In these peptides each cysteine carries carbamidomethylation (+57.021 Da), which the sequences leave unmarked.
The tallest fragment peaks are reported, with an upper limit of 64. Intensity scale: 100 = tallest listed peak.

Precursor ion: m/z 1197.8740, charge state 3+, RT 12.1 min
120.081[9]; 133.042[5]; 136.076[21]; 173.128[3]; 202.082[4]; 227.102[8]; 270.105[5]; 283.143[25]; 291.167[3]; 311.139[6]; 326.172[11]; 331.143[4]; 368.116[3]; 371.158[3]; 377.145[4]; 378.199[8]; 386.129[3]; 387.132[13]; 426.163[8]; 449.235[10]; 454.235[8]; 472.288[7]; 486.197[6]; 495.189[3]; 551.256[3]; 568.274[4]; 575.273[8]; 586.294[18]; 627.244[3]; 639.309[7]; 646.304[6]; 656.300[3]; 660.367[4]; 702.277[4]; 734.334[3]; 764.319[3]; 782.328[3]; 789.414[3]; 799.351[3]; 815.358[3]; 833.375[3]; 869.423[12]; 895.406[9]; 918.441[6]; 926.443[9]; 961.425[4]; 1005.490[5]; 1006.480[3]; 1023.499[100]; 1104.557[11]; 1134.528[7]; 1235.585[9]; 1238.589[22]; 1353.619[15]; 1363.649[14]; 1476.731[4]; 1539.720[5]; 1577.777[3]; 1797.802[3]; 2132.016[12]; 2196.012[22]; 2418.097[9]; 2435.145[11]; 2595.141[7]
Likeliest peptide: YFDNSSLGLCPEVQNAGAESVDSQPGPWHASSGK
Match confidence: high, 90%
Modifications: only the fixed ones; Formula: C154H227N43O55S; Calculated monoisotopic mass: 3590.6008 Da; Explained intensity: 70%; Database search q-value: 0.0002; Observed mass: 3590.600 Da; Order not shown by the fragments: Y1-F2, N4-S5, S6-L9, P11-E19, S20-V21, S23-Q24, P27-W28, S32-K34
Peak annotations: immonium F at 120.081, immonium C(cam) at 133.042, immonium Y at 136.076, int(NS) at 202.082, int(PE) at 227.102, a2 at 283.143, y3 at 291.167, b2 at 311.139, int(PEV) at 326.172, int(GLC) at 331.143, int(FDN) at 377.145, y4 at 378.199, int(CPE) at 387.132, b3 at 426.163, y5 at 449.235, int(CPEV) at 486.197, y6-18 at 568.274, int(PGPWH) at 575.273, y6 at 586.294, b5 at 627.244, int(PEVQNA) at 639.309, int(PGPWHA) at 646.304, y8 at 869.423, y9 at 926.443, y10-18 at 1005.490, y10-17 at 1006.480, y10 at 1023.499, y11-17 at 1134.528, y12 at 1238.589, y13 at 1353.619, y15 at 1539.720, y24-17 at 2418.097, y24 at 2435.145, y25 at 2595.141

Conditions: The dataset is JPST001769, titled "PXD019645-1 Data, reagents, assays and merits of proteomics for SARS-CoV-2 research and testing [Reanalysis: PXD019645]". The proteins were cleaved with trypsin. The instrument in this experiment was Orbitrap Fusion Lumos.